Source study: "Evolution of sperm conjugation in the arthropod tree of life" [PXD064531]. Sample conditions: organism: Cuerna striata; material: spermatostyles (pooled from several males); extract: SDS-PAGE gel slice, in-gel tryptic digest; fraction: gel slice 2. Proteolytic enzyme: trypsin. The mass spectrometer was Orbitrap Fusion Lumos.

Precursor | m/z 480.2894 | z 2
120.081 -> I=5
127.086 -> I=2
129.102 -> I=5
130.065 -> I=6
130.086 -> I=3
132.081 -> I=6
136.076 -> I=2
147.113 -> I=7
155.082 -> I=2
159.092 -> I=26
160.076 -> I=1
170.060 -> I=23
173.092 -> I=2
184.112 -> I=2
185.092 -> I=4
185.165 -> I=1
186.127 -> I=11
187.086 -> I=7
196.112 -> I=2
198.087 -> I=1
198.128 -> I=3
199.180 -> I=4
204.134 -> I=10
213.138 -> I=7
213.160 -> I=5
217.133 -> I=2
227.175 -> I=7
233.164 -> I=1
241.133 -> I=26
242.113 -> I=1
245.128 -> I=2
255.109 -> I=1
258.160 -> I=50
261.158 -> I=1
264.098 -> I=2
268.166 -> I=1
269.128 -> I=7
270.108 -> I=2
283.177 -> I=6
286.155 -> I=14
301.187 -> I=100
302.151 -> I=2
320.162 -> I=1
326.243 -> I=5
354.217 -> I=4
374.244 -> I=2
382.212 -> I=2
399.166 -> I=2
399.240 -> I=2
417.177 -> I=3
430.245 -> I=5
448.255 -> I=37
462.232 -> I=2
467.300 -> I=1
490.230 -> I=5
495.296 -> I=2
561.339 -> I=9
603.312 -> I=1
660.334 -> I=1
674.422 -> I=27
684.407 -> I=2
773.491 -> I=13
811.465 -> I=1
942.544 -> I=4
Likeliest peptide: WVIIFPGK [secure]
PTMs: none
Molecular formula: C50H74N10O9
Explained intensity: 70%
Bonds covered: 7 of 7
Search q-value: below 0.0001
From protein: Piwi domain-containing protein (g.29733, A0A1B6F8K3)
Position in protein: 536-543
Residues whose order the peaks leave open: none
Assigned peaks:
120.081: imm(F)
127.086: internal PG-CO
129.102: y1-H2O
130.086: y1-NH3
147.113: y1
155.082: internal PG
159.092: imm(W)
185.165: internal VI-CO
199.180: internal II-CO
204.134: y2
213.160: internal VI
217.133: internal FP-CO
227.175: internal II
233.164: internal IF-CO
245.128: internal FP
258.160: a2
261.158: internal IF
283.177: y3-H2O
286.155: b2
301.187: y3
302.151: internal FPG
326.243: internal VII
374.244: internal IIF
399.240: b3
430.245: y4-H2O
448.255: y4
561.339: y5
674.422: y6
773.491: y7